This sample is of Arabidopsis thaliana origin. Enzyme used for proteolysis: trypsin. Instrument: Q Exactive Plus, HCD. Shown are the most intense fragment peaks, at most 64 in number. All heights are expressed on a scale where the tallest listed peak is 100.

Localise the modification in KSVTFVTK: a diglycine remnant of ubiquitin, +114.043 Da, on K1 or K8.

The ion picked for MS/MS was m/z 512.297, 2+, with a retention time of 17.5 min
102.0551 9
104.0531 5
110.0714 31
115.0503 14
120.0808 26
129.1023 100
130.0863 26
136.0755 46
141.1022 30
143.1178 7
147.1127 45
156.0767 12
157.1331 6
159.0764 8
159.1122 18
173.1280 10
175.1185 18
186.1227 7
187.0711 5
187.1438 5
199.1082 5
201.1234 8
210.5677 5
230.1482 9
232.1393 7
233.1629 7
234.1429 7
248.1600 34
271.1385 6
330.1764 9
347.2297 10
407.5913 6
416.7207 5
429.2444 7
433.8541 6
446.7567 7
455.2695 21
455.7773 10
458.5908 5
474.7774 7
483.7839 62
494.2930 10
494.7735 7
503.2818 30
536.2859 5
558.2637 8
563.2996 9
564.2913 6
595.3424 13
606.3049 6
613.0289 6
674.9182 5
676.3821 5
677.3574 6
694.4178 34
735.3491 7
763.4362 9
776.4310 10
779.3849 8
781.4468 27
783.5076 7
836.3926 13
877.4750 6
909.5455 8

The modified residue is K1: K[GG]SVTFVTK. Localization to K1 is in line with y1 at 147.1127, y2 at 248.1600 and y6 at 694.4178; localization to K8 is not.

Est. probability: 99%
Interpreted peaks:
y1: 147.1127
y2: 248.1600
y3: 347.2297
y4: 494.2930
y5: 595.3424
y6: 694.4178
y7: 781.4468
b2: 330.1764
b3: 429.2444
b5: 677.3574
b6: 776.4310
b7: 877.4750
y1-H2O: 129.1023
y1-NH3: 130.0863
y2-H2O: 230.1482
y7-H2O: 763.4362
prec-H2O^2+: 503.2818
immonium F: 120.0808